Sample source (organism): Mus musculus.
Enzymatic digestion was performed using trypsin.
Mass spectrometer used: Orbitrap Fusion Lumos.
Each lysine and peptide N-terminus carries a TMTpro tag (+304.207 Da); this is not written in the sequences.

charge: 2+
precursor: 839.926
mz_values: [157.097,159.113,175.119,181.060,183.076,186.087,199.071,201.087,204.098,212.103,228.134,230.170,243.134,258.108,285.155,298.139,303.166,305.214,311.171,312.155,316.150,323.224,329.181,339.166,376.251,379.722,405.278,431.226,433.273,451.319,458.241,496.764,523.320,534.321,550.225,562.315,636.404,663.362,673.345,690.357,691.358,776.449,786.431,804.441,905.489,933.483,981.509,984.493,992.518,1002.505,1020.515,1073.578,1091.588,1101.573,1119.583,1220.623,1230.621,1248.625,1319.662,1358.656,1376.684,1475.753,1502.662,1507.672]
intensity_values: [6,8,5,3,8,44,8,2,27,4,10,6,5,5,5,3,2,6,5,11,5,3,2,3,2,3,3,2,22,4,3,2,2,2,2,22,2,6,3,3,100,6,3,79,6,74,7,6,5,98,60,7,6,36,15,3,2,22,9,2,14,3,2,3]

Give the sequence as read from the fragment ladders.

Taking the precursor at m/z 839.926 with its charge of 2+, we get a neutral mass of 1677.837 Da.

y ladder (C-terminus first), start = water + proton (19.018):
y2 204.098: +185.080 = a gap that may be A + N, or G + Q (this step gives no order)
y3 303.166: +99.068 = V
y ion 431.226: +128.060 = a gap that may be Q, or A + G (this step gives no order)
Last y ion to MH+: 1247.62 = a stretch of undetermined residues

b-ion series, N-terminus onward, starting at 1.007 (a proton):
b1 433.273: +432.266 = Q with the terminal +304.21
b2 562.315: +129.042 = E
b3 691.358: +129.043 = E
b4 804.441: +113.083 = L/I
b5 933.483: +129.042 = E
b6 1020.515: +87.032 = S
b7 1119.583: +99.068 = V
b8 1248.625: +129.042 = E
b9 1319.662: +71.037 = A
b10 1376.684: +57.022 = G
b11 1475.753: +99.069 = V
Between the last b ion and the whole peptide (MH+ - H2O): 185.08 = a gap that may be A + N, or G + Q (this step gives no order)

That gives QEELESVEAGV<185.080>; these steps do not settle the rest. L stands for leucine or isoleucine, which have the same mass.

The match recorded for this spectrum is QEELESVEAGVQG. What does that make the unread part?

185.080 = QG (calculated 185.080)
Peptide mass: 1677.838 Da (calculated).

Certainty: 99%
Peak assignments:
| m/z | ion |
|---|---|
| 691.358 | b(3) |
| 1002.505 | b(6)-H2O |
| 804.441 | b(4) |
| 933.483 | b(5) |
| 1020.515 | b(6) |
| 186.087 | y(2)-H2O |
| 1101.573 | b(7)-H2O |
| 204.098 | y(2) |
| 562.315 | b(2) |
| 433.273 | b(1) |
| 1248.625 | b(8) |
| 1119.583 | b(7) |
| 1376.684 | b(10) |
| 228.134 | internal-VQ |
| 1319.662 | b(9) |
| 183.076 | internal-EA-H2O |
| 305.214 | whole tag |
| 905.489 | a(5) |
| 157.097 | internal-GV |
| 1091.588 | a(7) |
| 663.362 | a(3) |
| 776.449 | a(4) |
| 258.108 | internal-EAG |
| 316.150 | internal-ESV |
| 285.155 | y(3)-H2O |
| 243.134 | internal-EL |
| 992.518 | a(6) |
| 673.345 | b(3)-H2O |
| 298.139 | internal-ESV-H2O |
| 786.431 | b(4)-H2O |
| 1475.753 | b(11) |
| 405.278 | a(1) |
| 201.087 | internal-EA |
| 534.321 | a(2) |
| 303.166 | y(3) |
| 1230.621 | b(8)-H2O |
| 431.226 | y(5) |